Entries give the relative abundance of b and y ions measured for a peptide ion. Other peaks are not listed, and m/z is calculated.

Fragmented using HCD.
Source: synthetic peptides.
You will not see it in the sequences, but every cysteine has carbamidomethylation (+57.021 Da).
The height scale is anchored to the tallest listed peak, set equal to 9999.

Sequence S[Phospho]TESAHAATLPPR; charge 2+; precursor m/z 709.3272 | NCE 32
[175.119,1400] y1
[272.172,900] y2
[369.224,9999] y3
[398.096,500] b3
[431.748,4699] y8++
[467.267,1000] y9++
[482.309,1899] y4
[510.783,2900] y10++
[575.304,1700] y11++
[583.356,2700] y5
[625.828,1600] y12++
[654.393,8398] y6
[725.430,9501] y7
[764.261,500] b7
[862.489,6098] y8
[1020.559,3798] y10
[1049.430,600] b10

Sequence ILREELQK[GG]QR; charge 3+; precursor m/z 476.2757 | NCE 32
[175.119,1800] y1
[227.175,400] b2
[256.663,100] b4++
[273.161,200] y3++
[303.178,4099] y2
[321.184,900] b5++
[337.191,100] y4++
[377.727,300] b6++
[383.277,400] b3
[393.733,100] y5++
[512.319,600] b4
[545.315,7299] y3
[562.825,100] b8++
[600.826,3401] y8++
[641.362,8197] b5
[657.368,9999] y9++
[673.374,3601] y4
[754.446,2900] b6
[786.458,400] y5
[882.504,900] b7
[1044.543,100] y7

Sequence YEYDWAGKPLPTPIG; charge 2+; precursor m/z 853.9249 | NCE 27
[189.123,300] y2
[286.176,9999] y3
[293.113,6801] b2
[387.224,500] y4
[456.177,900] b3
[484.277,2900] y5
[568.827,100] y11++
[571.203,2300] b4
[597.361,100] y6
[694.413,2500] y7
[707.872,100] y13++
[757.283,1200] b5
[759.867,200] b13++
[816.409,200] b14++
[822.508,700] y8
[828.320,1500] b6
[879.530,5000] y9
[885.341,400] b7
[950.567,4699] y10
[1013.436,600] b8
[1110.489,100] b9
[1136.646,2500] y11
[1223.573,2400] b10
[1251.673,1999] y12
[1320.626,100] b11
[1414.737,1700] y13
[1421.674,2700] b12